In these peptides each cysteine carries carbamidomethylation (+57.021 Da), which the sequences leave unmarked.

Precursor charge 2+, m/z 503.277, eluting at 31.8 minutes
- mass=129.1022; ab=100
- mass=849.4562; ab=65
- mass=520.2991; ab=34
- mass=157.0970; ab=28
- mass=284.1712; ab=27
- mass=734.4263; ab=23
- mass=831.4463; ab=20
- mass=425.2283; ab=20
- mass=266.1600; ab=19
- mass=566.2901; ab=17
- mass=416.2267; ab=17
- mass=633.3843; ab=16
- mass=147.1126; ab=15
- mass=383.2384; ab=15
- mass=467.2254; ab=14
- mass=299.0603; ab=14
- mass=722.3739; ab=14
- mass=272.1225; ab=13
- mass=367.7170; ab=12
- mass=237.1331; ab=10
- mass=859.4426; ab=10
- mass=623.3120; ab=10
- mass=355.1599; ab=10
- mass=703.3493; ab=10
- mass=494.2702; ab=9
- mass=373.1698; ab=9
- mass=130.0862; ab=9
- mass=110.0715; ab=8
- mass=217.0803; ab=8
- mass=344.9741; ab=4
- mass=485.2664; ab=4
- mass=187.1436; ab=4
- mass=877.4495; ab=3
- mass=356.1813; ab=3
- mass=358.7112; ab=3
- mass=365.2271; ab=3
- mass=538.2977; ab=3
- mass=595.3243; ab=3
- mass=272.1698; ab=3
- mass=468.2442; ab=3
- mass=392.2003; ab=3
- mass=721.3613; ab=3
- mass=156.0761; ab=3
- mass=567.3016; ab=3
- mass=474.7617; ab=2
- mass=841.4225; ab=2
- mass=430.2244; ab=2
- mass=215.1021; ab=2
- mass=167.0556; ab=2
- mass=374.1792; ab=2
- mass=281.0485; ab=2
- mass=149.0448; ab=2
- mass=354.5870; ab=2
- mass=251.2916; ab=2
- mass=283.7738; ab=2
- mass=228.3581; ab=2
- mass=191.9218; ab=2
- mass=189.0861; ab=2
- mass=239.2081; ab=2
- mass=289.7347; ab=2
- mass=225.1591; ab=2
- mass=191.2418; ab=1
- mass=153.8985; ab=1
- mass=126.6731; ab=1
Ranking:
1. GVDTIHVHK	almost certain
Modified residues: none; Calculated mass: 1004.5403 Da; Explained intensity: 84%; Protein: Chymotrypsin-C (CTRC, Q99895); Observed mass: 1004.539 Da; Order not fixed by the main ion series: none
Labelled peaks: a2 at 129.1022; y7 at 849.4562; y4 at 520.2991; b2 at 157.0970; y2 at 284.1712; y6 at 734.4263; y7-18 at 831.4463; y7^2 at 425.2283; y2-18 at 266.1600; y7-18^2 at 416.2267; y5 at 633.3843; y1 at 147.1126; y3 at 383.2384; internal DTIH at 467.2254; b7 at 722.3739; b3 at 272.1225; y6^2 at 367.7170; internal HV at 237.1331; b8 at 859.4426; b6 at 623.3120; b4-18 at 355.1599; prec-18^2 at 494.2702; b4 at 373.1698; y1-17 at 130.0862; Imm-H at 110.0715; internal DT at 217.0803; y6-18^2 at 358.7112; y3-18 at 365.2271; b5-18 at 468.2442; y8^2 at 474.7617; b8-18 at 841.4225; b8^2 at 430.2244; internal VD at 215.1021; internal DT-28 at 189.0861

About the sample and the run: The sample derives from Homo sapiens. Ions fragmented via HCD.